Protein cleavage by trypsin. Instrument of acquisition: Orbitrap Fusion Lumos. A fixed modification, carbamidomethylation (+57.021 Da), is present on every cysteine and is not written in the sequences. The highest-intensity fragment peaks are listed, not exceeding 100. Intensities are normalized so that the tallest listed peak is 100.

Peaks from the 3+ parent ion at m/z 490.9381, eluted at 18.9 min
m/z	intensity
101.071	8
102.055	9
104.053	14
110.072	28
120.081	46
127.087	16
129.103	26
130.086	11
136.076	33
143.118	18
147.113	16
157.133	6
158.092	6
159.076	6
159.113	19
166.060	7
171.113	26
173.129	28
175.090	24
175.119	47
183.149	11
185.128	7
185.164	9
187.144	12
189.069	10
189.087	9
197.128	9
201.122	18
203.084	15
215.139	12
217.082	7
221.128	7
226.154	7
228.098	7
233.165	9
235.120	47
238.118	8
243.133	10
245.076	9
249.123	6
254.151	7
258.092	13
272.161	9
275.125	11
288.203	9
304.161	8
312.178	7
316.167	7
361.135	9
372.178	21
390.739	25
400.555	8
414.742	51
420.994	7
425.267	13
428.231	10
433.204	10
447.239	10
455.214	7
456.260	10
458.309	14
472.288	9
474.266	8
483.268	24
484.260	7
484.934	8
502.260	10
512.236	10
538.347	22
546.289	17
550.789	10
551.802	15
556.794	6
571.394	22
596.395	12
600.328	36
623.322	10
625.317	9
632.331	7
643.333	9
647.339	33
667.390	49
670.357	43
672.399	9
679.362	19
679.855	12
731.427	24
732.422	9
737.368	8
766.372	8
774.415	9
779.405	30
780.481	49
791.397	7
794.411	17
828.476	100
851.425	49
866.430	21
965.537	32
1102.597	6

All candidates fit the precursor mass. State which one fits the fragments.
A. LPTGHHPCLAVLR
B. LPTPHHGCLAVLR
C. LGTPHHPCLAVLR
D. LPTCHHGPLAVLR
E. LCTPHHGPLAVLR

Candidate C. The number of matched b and y ions is 13 for A, 6 for B, 16 for C, 5 for D and 5 for E.

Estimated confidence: very high, 99%
Assignments: 828.476 (y7), 414.742 (y7++), 175.119 (y1), 670.357 (y12-H2O++), 600.328 (y10++), 965.537 (y8), 110.072 (imm. H), 171.113 (b2), 483.268 (y8++), 731.427 (y6), 571.394 (y5), 372.178 (PHH internal), 679.362 (y12++), 143.118 (a2), 551.802 (y9++), 458.309 (y4), 288.203 (y2), 272.161 (b3), 643.333 (b6), 625.317 (b6-H2O), 484.934 (prec-H2O+++), 400.555 (y10+++), 254.151 (b3-H2O), 1102.597 (y9), 158.092 (y1-NH3)